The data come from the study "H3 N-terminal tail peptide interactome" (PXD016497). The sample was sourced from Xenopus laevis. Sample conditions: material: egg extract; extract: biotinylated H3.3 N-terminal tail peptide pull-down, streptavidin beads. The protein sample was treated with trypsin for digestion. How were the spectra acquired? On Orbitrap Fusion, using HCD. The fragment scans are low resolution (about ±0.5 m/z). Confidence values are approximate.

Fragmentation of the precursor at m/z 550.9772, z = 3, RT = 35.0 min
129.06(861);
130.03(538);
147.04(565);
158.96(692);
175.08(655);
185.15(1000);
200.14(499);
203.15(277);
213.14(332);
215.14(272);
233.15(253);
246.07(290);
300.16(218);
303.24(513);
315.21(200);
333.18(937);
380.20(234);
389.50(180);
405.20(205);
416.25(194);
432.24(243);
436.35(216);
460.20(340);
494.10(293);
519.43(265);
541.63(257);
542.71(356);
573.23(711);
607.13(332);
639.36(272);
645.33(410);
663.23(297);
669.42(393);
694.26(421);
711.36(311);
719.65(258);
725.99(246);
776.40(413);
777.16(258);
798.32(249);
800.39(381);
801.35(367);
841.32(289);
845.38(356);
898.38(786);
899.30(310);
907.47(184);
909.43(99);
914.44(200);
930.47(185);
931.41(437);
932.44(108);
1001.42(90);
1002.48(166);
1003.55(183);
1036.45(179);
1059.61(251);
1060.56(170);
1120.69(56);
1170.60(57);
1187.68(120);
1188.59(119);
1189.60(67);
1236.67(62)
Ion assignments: [(147.04, "y1"), (246.07, "y2"), (303.24, "y3"), (432.24, "y4"), (645.33, "y6"), (845.38, "y8"), (1059.61, "y10"), (1187.68, "y11"), (663.23, "y12²⁺"), (776.40, "y15²⁺"), (213.14, "b2"), (907.47, "b9"), (1120.69, "b11"), (129.06, "y1-H2O"), (1170.60, "y11-NH3"), (185.15, "a2"), (1060.56, "y10 M+1")]
Candidates:
  VLGGHQTLTVNVEGVK, almost certain, 99%
Molecular formula: C72H123N21O23; Monoisotopic mass: 1649.9101 Da; Explained intensity: 30%; Bonds covered: 13 of 15; Measured neutral mass: 1649.910 Da; Residues the ladder does not order: T7-L8